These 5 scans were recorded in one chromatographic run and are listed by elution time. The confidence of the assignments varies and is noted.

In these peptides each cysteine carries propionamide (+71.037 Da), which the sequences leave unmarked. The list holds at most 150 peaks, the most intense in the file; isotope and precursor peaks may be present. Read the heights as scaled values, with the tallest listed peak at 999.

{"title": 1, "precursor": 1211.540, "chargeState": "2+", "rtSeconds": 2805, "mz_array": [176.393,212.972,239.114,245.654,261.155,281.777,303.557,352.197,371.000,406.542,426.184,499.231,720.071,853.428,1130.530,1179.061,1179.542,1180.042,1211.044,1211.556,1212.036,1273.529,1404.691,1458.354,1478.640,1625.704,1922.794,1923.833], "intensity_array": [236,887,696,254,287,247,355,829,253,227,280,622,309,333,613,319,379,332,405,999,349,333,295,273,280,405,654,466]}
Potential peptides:
- THIM[Oxidation]PAEFSSCPLNSDEDVNK via the M+1 peak: probable, 90%
Backbone bonds with an ion: 7 of 20; Order not shown by the fragments: T1-H2, P5-E7, S9-C11, P12-V19, N20-K21
Peaks accounted for: 352.197 -> b3, 239.114 -> b2, 499.231 -> b4, 1130.530 -> y10, 1625.704 -> y14, 1273.529 -> b11-H2O, 261.155 -> y2, 1478.640 -> y13

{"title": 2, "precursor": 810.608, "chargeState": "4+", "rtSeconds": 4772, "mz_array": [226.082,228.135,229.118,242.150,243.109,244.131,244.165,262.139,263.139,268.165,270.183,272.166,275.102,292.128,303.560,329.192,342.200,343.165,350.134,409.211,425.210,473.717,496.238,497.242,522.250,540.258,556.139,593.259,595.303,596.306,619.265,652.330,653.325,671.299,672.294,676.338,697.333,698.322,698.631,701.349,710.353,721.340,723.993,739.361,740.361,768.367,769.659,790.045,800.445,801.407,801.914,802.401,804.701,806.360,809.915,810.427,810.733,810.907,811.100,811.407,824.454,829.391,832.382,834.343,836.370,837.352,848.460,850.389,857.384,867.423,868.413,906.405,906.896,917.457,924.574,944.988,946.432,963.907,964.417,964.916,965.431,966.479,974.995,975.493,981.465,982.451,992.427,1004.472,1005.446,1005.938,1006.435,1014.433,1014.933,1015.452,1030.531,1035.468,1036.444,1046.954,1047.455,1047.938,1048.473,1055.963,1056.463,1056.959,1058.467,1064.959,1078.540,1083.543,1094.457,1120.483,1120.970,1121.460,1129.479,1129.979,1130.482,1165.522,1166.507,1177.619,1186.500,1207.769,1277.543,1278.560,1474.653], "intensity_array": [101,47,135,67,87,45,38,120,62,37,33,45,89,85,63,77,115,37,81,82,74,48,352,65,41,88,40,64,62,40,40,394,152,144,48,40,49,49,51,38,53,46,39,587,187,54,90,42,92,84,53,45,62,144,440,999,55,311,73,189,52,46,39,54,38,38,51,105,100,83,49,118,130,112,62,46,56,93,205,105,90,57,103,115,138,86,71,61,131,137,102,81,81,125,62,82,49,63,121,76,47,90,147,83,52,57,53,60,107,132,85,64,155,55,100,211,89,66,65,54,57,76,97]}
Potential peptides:
- MTVAHMWFDNQIHEADTTENQSGVSFDK via the M+1 peak: likely, 80%
- MTVAHMWFDNQIHEADTTENQ[Deamidated]SGVSFDK: unlikely, 5%
- another sequence or form: unlikely, 15%
The 1 Da shift has two readings: isotope or deamidation.
Protein: Sodium/potassium-transporting ATPase subunit alpha-1 (ATP1A1, Q08DA1); Position in protein: 384-411
Peaks accounted for under the best match: 739.361 -> y7, 652.330 -> y6, 496.238 -> y4, 964.417 -> y9-NH3, 740.361 -> y7 iso1, 1129.479 -> b19++, 1056.463 -> b18-NH3++, 671.299 -> b6, 806.360 -> b13++, 981.465 -> y9, 1120.483 -> b19-H2O++, 1005.446 -> b17-H2O++, 262.139 -> y2, 906.405 -> b15++, 850.389 -> y8-NH3, 857.384 -> b7, 1130.482 -> b19++ iso2, 1474.653 -> b12, 963.907 -> b16++, 1055.963 -> b18-H2O++, 540.258 -> b5, 243.109 -> internal NQ, 1120.970 -> b19-NH3++, 867.423 -> y8, 1056.959 -> b18-NH3++ iso1, 409.211 -> y3, 1014.433 -> b17++, 350.134 -> internal SFD, 1014.933 -> b17++ iso1, 425.210 -> y8-H2O++, 242.150 -> internal QI, 497.242 -> y4 iso1, 1186.500 -> b20++, 595.303 -> y5, 1064.959 -> b18++, 1129.979 -> b19++ iso1, 1036.444 -> y27+++, 672.294 -> b11-H2O++, 721.340 -> y7-H2O, 244.131 -> y2-H2O, 522.250 -> b5-H2O, 596.306 -> y5 iso1

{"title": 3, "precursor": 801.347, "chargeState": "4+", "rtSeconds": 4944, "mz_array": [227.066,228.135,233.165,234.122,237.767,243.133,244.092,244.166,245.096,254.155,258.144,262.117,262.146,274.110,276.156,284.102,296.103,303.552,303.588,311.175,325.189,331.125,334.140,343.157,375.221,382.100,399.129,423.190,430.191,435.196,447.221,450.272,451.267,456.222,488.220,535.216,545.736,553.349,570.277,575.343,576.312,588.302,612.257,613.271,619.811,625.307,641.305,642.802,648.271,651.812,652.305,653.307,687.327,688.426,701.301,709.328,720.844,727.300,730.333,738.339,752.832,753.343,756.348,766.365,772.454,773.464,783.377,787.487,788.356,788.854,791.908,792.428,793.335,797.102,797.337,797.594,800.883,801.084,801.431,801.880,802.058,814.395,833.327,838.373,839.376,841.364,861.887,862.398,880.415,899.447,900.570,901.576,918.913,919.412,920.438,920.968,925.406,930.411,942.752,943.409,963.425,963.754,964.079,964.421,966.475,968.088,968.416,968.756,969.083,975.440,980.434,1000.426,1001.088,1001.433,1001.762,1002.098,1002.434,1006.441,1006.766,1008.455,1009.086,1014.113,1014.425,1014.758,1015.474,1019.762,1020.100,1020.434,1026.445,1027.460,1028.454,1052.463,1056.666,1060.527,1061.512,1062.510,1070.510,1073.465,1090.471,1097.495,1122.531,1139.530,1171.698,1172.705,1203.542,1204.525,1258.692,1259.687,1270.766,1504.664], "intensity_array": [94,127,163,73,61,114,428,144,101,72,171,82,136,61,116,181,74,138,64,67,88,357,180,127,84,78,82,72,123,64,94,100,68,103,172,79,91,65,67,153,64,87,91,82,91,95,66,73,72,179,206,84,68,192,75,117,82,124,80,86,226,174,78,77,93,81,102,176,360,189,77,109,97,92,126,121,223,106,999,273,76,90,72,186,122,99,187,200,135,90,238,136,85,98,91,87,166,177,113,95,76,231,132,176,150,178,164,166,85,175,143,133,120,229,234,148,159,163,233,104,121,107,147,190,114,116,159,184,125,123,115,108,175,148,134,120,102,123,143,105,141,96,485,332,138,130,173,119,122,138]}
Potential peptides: no peptide assigned

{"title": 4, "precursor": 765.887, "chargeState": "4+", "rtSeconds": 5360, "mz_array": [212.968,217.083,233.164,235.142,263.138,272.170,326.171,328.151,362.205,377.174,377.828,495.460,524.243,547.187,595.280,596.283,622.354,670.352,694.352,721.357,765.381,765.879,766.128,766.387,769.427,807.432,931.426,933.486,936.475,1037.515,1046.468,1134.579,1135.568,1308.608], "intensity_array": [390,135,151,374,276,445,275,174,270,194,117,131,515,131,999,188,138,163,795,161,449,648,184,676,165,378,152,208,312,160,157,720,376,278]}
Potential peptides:
- YVVLFFYPLDFTFVCPTEIVAFSDR via the M+1 peak: confident, 99%
Backbone bonds with an ion: 13 of 24; Protein: Peroxiredoxin-2 (PRDX2, Q9BGI3); Position in protein: 38-62; Order not shown by the fragments: Y1-V2, L4-F5, Y7-V14, S23-R25
Peaks accounted for: 595.280 -> y5, 694.352 -> y6, 1134.579 -> y10, 524.243 -> y4, 807.432 -> y7, 235.142 -> a2, 936.475 -> y8, 1308.608 -> y11, 263.138 -> b2, 326.171 -> internal PLD, 362.205 -> b3, 377.174 -> y3, 596.283 -> y5 iso1, 328.151 -> internal PTE, 769.427 -> b6, 1037.515 -> y9, 622.354 -> b5

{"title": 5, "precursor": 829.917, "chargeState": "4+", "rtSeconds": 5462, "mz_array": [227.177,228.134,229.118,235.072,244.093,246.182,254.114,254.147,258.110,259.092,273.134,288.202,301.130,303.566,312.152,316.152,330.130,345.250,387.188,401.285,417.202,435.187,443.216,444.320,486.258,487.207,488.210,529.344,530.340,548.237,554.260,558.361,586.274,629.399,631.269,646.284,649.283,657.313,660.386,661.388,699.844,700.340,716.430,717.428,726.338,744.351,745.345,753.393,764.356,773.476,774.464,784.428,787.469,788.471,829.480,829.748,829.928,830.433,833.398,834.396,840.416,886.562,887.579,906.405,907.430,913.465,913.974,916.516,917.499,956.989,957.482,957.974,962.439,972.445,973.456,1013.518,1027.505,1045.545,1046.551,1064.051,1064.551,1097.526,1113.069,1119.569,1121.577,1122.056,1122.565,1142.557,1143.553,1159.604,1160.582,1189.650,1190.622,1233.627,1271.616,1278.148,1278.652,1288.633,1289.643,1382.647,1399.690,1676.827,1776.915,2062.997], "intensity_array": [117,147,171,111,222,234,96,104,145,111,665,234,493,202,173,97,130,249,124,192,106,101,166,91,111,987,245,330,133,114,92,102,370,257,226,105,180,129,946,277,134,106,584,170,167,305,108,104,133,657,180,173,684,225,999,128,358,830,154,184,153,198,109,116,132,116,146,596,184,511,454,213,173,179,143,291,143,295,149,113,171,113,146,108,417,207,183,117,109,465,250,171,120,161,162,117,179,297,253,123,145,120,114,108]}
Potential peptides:
- TAFDE[Methyl]AIAELDTLSEESYKDSTLIMQLLR: probable, 85%
- another sequence or form: unlikely, 15%
Backbone bonds with an ion: 18 of 28; Protein: 14-3-3 protein zeta/delta (YWHAZ, P63103); Position in protein: 194-222; Order not shown by the fragments: T1-D4, E5-A6, S17-K19, D20-T22, L28-R29
Peaks accounted for: 660.386 -> y5, 773.476 -> y6, 956.989 -> y16++, 1121.577 -> y19++, 529.344 -> y4, 744.351 -> b7-H2O, 1013.518 -> y17++, 661.388 -> y5 iso1, 288.202 -> y2, 631.269 -> b6-H2O, 886.562 -> y7, 401.285 -> y3, 649.283 -> b6, 1278.652 -> y22++ iso1, 962.439 -> b9, 784.428 -> y13++, 1064.551 -> y18++ iso1, 1189.650 -> y10, 443.216 -> internal DE[Methyl]AI, 1233.627 -> y21-H2O++, 833.398 -> b8, 913.974 -> y15++ iso1, 1113.069 -> y19-NH3++, 330.130 -> internal DE[Methyl]A, 1278.148 -> y22++, 913.465 -> y15++, 1064.051 -> y18++, 435.187 -> b4

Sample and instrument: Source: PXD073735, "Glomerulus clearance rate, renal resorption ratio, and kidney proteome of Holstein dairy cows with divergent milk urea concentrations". Biological source: Bos taurus. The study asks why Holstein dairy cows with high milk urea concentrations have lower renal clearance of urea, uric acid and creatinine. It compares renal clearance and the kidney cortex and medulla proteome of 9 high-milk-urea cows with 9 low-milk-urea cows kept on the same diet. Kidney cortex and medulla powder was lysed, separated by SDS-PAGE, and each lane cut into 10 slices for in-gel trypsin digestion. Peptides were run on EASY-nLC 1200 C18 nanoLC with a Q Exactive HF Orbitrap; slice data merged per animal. Sample conditions: strain: German Holstein; material: kidney cortex and medulla; medium: total mixed ration, 15% crude protein. Digestion: trypsin. Analysis was carried out on Q Exactive HF.